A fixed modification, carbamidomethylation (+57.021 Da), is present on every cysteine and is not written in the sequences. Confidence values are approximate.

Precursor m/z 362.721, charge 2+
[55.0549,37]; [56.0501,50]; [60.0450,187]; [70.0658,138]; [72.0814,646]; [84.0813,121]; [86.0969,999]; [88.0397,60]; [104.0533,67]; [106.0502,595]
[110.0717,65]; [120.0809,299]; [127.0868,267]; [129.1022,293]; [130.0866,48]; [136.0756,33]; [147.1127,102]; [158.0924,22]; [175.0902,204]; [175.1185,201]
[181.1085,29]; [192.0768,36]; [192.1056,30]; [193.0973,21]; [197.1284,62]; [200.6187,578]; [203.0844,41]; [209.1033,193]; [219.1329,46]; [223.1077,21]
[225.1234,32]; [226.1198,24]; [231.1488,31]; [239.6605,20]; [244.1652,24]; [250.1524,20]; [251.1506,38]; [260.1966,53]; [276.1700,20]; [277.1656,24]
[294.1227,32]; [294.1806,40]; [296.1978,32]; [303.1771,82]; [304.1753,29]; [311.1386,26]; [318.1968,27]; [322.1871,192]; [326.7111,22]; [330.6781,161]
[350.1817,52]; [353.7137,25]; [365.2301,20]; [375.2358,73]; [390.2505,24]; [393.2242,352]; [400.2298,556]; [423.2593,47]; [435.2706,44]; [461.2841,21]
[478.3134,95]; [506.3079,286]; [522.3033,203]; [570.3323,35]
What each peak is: 106.0502 (y1 +S) | 219.1329 (y2 +L) | 209.1033 (b2 +AH) | 322.1871 (b3 +L) | 393.2242 (b4 +A) | 506.3079 (b5 +L) | 88.0397 (y1-H2O) | 318.1968 (y6-H2O++) | 304.1753 (b3-H2O) | 181.1085 (a2) | 365.2301 (a4) | 478.3134 (a5) | 353.7137 (p-H2O++) | 435.2706 (internal HLAL) | 60.0450 (Imm-S) | 86.0969 (Imm-L/I) | 110.0717 (Imm-H)
Possible peptides: {"AHLALLS": "probable, 95%"}
Molecular formula: C33H57N9O9 | Explained intensity: 39% | Bonds covered: 5 of 6 | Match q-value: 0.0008 | Taxon: Psylliodes chrysocephalus | Precursor neutral mass: 723.427 Da | Stretches of unproven order: A1-H2

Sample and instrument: The analysed material came from Psylliodes chrysocephalus. Conditions of this sample: material: whole body, adult females (pool of 4). Proteins were digested with trypsin. How were the spectra acquired? On Q Exactive, using HCD.